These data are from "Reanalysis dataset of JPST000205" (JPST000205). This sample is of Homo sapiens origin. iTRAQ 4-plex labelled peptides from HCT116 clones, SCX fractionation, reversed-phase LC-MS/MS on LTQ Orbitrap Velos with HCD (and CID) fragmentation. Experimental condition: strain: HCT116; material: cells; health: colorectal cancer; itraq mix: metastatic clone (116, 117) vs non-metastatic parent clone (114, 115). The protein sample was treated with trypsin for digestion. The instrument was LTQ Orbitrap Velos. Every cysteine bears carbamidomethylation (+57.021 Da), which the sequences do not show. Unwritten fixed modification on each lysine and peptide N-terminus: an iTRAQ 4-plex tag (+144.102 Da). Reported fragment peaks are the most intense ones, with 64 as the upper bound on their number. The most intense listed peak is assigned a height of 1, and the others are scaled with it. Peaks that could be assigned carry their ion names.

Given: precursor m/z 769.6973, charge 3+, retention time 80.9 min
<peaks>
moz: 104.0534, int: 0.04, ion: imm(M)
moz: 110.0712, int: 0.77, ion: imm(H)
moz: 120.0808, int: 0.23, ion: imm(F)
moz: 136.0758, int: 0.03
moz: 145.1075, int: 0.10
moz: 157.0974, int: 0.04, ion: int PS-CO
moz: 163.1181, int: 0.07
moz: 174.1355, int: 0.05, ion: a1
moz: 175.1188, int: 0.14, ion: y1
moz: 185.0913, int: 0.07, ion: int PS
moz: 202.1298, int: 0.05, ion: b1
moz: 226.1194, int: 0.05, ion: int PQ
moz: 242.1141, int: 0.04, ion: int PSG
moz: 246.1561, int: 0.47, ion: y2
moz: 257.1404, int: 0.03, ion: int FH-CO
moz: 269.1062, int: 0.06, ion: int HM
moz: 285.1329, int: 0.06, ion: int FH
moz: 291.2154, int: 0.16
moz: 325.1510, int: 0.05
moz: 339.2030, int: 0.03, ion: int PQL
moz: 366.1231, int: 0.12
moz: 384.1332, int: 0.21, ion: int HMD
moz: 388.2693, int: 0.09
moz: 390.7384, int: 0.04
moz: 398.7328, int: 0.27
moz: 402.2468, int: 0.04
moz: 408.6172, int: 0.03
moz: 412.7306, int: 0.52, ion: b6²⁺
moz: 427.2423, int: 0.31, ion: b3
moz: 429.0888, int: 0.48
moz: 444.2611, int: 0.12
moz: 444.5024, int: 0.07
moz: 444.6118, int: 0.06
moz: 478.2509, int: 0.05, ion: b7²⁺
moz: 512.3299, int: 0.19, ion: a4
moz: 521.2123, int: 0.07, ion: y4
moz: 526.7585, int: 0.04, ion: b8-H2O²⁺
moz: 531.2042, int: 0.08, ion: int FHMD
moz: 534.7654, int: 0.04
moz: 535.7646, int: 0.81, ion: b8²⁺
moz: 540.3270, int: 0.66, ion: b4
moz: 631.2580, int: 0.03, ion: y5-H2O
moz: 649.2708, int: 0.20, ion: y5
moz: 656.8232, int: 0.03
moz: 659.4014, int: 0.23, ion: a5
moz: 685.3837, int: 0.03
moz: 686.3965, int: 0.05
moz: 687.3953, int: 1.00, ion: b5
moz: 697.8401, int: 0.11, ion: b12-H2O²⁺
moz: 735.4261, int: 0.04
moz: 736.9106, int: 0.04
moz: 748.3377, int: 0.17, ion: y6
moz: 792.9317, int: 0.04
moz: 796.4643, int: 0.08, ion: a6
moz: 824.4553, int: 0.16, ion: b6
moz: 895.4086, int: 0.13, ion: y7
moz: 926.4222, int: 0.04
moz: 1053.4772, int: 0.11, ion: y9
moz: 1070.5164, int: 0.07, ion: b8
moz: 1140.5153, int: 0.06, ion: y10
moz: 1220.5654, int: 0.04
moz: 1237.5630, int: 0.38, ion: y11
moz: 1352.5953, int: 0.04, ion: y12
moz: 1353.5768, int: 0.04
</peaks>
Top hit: GPQLFHMDPSGTFVQCDAR
Conf.: 0.99
Other candidates: none
Matched intensity: 79% | Bond coverage: 15 of 18 | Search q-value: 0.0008 | Protein: Proteasome subunit alpha type-5 (PSMA5, P28066) | Location: 150-168 | Residues the ladder does not order: P2-Q3, G11-T12, C16-D17